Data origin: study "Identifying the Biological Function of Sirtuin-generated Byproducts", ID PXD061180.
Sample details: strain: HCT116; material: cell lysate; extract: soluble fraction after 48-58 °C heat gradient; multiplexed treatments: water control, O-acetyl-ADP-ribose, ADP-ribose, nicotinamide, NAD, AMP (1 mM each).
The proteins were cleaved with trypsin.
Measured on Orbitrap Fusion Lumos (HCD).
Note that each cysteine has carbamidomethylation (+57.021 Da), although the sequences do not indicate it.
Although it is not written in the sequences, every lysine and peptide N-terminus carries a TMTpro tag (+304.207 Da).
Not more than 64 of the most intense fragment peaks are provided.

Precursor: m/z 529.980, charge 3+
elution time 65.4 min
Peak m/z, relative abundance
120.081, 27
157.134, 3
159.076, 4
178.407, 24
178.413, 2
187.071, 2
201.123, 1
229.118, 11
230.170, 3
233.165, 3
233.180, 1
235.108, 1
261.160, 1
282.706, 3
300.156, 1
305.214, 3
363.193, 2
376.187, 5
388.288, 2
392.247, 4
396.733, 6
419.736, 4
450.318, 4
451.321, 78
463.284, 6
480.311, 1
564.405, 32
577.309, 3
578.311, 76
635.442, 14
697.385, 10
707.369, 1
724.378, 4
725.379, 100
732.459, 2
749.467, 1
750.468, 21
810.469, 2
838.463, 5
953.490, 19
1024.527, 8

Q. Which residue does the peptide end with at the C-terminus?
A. Lysine (K)

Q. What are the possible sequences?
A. SADFIDALK (almost certain)

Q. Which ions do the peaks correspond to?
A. y1 451.32, y2 564.41, y2(2+) 282.71, y3 635.44, y4 750.47, b1 392.25, b2 463.28, b3 578.31, b4 725.38, b5 838.46, b6 953.49, b7 1024.53, y4-H2O 732.46, b4-H2O 707.37, a4 697.39, a5 810.47, int(AD-CO) 159.08, int(AD) 187.07, int(ID-CO) 201.12, int(ID) 229.12, int(FI-CO) 233.17, int(FI) 261.16, int(IDA) 300.16, int(DFI) 376.19, imm F 120.08, intact tag 305.21

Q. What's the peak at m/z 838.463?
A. Peak at m/z 838.463, assigned b5: the first 5 residues (SADFI), charge 1+.

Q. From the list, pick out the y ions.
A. y1, y2, y3 and y4.